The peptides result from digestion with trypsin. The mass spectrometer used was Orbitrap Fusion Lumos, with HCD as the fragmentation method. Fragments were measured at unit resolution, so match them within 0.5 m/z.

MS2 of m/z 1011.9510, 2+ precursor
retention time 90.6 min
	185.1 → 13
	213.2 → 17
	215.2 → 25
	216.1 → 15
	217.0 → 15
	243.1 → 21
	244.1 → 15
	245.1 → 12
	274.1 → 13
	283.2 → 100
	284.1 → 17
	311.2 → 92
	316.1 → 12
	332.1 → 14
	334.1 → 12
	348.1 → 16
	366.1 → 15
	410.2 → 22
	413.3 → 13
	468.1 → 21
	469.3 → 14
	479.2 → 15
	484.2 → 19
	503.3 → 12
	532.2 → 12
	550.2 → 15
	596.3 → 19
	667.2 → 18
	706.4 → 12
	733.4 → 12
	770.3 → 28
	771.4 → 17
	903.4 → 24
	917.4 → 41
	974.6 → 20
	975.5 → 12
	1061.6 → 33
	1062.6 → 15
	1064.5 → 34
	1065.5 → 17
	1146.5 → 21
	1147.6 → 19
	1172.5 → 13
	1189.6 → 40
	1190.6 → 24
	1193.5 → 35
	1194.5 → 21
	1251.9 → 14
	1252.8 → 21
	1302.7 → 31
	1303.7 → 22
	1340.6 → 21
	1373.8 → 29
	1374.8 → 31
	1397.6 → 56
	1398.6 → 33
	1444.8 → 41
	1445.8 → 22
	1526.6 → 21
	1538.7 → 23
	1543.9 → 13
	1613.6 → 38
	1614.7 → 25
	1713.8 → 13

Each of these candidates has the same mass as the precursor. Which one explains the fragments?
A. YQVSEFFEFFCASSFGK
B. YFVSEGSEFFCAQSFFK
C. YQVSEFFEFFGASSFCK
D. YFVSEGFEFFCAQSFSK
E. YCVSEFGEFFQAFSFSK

D, YFVSEGFEFFCAQSFSK.

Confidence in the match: 99%
Fragment assignments: 468.1 y4+, 596.3 y5+, 667.2 y6+, 770.3 y7+, 917.4 y8+, 1064.5 y9+, 1193.5 y10+, 1340.6 y11+, 1397.6 y12+, 1526.6 y13+, 1613.6 y14+, 311.2 b2+, 410.2 b3+, 217.0 y2-NH3+, 479.2 b4-H2O+, 1538.7 b13-NH3+, 283.2 a2+, 771.4 y7+ M+1, 1065.5 y9+ M+1, 1194.5 y10+ M+1, 1398.6 y12+ M+1, 1614.7 y14+ M+1